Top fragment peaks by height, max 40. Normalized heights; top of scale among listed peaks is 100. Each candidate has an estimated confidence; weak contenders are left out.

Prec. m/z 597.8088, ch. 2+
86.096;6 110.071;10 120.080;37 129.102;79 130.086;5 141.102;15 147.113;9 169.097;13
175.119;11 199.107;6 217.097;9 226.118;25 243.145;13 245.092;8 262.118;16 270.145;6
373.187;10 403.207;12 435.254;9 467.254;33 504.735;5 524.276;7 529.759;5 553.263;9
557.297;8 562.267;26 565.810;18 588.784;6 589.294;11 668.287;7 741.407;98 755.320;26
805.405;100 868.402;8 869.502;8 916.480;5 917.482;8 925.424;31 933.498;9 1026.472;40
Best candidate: FNKPM(ox)C(cam)IIR
Confidence in the match: high
Mods: oxidation on M5 and carbamidomethylation on C6 | Molecular formula: C52H87N15O13S2 | Mass error: -1.6 ppm | Bond coverage: 4 of 8 | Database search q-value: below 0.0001
Explained peaks:
y1: 175.12
y6: 805.41
y6++: 403.21
y7: 933.50
y7++: 467.25
y8++: 524.28
b2: 262.12
y6-CH4SO: 741.41
y7-CH4SO: 869.50
y7-NH3: 916.48
y7-CH4SO++: 435.25
b2-NH3: 245.09
b3-NH3: 373.19
precursor-CH4SO++: 565.81
precursor-NH3++: 589.29
Imm-L/I: 86.10
Imm-F: 120.08

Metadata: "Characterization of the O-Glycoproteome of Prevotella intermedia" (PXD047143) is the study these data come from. Taxonomy: Prevotella intermedia ATCC 25611 = DSM 20706. The protein sample was treated with trypsin for digestion. The instrument was Orbitrap Fusion Lumos.